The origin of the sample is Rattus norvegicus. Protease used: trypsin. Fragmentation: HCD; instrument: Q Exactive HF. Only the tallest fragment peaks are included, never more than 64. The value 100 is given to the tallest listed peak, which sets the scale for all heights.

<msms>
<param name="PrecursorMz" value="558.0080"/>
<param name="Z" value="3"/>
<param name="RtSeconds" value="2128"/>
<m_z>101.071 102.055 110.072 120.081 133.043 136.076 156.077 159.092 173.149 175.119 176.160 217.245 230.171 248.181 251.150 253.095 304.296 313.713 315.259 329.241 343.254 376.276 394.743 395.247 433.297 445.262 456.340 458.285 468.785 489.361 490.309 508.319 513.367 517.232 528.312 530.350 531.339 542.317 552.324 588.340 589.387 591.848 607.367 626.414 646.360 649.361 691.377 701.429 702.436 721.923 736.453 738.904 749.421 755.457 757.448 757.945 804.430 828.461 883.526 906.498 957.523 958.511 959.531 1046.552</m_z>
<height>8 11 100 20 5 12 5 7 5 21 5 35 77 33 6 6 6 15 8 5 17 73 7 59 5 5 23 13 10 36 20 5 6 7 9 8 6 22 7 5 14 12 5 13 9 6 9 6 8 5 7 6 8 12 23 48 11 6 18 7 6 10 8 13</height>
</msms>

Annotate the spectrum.
  376.276 y1
  589.387 y3
  736.453 y4
  883.526 y5
  395.247 b3^2
  468.785 b4^2
  542.317 b5^2
  591.848 b6^2
  552.324 prec-NH3^3
  120.081 Imm-F
  230.171 cleaved tag

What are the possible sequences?
(tmt)-K(tmt)SDFFVNK(tmt)
Conf.: very high
Runners-up: none found

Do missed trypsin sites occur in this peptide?
1, namely after K1.

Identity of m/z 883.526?
Identity of m/z 883.526: y5 - the last 5 residues (FFVNK), charge 1+.

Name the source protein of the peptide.
Probable E3 ubiquitin-protein ligase HERC4 (Herc4, Q5PQN1), residues 27 to 34; the same sequence is also encoded elsewhere (other genes: 1).

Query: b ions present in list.
b3, b4, b5 and b6.